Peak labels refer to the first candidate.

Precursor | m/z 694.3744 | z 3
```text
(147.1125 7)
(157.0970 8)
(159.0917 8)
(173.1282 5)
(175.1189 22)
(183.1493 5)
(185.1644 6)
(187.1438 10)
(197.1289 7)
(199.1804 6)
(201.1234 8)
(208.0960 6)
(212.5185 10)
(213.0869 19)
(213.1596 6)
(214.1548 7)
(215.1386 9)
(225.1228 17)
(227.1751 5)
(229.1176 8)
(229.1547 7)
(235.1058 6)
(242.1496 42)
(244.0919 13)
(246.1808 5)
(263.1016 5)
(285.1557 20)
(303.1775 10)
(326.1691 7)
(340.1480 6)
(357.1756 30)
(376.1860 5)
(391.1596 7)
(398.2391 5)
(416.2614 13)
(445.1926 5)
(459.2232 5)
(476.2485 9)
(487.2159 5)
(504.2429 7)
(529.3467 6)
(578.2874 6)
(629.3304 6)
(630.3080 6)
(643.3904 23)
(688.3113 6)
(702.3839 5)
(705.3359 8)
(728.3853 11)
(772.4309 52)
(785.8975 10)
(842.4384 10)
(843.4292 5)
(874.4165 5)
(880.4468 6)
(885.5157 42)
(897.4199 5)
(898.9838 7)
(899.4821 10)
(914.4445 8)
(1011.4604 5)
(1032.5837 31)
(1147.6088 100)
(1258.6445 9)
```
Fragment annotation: 175.12: y1 +R; 914.44: y7; 728.39: y12^2+; 785.90: y13^2+ +D; 898.98: y15^2+ +LL; 157.10: b2 +GV; 285.16: b3 +Q; 398.24: b4 +L; 897.42: y7-NH3; 899.48: y15^2+ isotope
Matches:
1) GVQLLDSELVLPDC(+58.01)LRPR: 90%
PTMs: carboxymethylation on C14; Theoretical neutral mass: 2080.0987 Da; Precursor mass error: +1.3 ppm; Matched intensity: 14%; Backbone bonds with an ion: 7 of 17; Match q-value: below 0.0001; Order taken from the database: G1-V2, S7-L11, P12-P17
Probable co-eluting peptide: LQDFIENLLQR/2 at m/z 694.88, with 242.15: b2; 303.18: y2; 357.18: b3; 416.26: y3; 504.24: b4; 529.35: y4; 643.39: y5; 772.43: y6; 885.52: y7; 1032.58: y8; 1147.61: y9

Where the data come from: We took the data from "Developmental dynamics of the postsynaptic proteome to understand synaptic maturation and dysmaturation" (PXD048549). Species in the dataset: Callithrix jacchus and Mus musculus. The sample: health: normal; time: adult; extract: postsynaptic density fraction. Proteins were subjected to digestion with trypsin. Acquisition details: instrument Q Exactive HF-X, fragmentation HCD.